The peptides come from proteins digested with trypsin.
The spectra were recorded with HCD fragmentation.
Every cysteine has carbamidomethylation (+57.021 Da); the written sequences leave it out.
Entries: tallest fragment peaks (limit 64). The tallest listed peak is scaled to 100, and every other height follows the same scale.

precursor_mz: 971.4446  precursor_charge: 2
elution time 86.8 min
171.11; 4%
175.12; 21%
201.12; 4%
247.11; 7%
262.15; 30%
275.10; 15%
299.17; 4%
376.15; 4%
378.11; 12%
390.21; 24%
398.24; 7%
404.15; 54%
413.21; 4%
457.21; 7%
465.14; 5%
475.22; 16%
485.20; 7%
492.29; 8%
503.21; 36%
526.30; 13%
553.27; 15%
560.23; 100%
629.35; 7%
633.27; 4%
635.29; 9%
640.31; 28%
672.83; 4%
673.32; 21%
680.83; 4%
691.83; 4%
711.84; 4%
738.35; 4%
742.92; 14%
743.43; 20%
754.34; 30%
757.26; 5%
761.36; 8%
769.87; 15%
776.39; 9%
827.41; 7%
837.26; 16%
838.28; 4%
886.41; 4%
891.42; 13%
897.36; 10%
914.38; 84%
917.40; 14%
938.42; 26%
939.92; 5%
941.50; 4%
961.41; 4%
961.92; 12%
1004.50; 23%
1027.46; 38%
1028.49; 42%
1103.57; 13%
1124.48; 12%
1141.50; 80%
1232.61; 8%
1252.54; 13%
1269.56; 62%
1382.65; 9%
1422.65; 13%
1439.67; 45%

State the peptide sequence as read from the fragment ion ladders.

In neutral form, the 2+ precursor at m/z 971.4446 has a mass of 1940.875 Da.

Here is the y series, read from the C-terminus and starting from water plus a proton (19.018):
y1 175.12: +156.10 = R
y2 262.15: +87.03 = S
y3 390.21: +128.06 = Q
y4 553.27: +163.06 = Y
y5 640.31: +87.04 = S
y6 754.34: +114.03 = N
y7 914.38: +160.04 = C(+57.02)
y8 1027.46: +113.08 = L/I
y9 1141.50: +114.04 = N
y10 1269.56: +128.06 = Q
y11 1382.65: +113.09 = L/I
y12 1439.67: +57.02 = G
Final y -> MH+: 502.21 = a gap of unknown composition

The b series goes from the N-terminus, and its starting value is a proton (1.007):
b2 275.10: +274.09 = possibly C(+57.02) + N (order not shown)
b3 404.15: +129.05 = E
b4 503.21: +99.06 = V
b5 560.23: +57.02 = G
b6 673.32: +113.09 = L/I
b(n) 1028.49: +355.17 = a gap of unknown composition

Combined: [274.09]EVGLQNLCNSYQSR. These steps give only the mass of each gap. Read L as L or I.

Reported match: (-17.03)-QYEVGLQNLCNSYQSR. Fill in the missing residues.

274.09 = (-17.03)-QY (calculated 274.095)
Calculated mass 1940.869 Da; observed 1940.875 Da.

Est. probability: 0.99
Peak identities:
175.12,y1
262.15,y2
390.21,y3
553.27,y4
640.31,y5
754.34,y6
914.38,y7
1027.46,y8
1141.50,y9
1269.56,y10
635.29,y10^2
1382.65,y11
691.83,y11^2
1439.67,y12
769.87,y13^2
275.10,b2
404.15,b3
503.21,b4
560.23,b5
673.32,b6
1028.49,b9
897.36,y7-17
1124.48,y9-17
1252.54,y10-17
1422.65,y12-17
761.36,y13-17^2
485.20,b4-18
247.11,a2
376.15,a3
475.22,a4
171.11,GL internal
299.17,GLQ internal
398.24,VGLQ internal
413.21,GLQN internal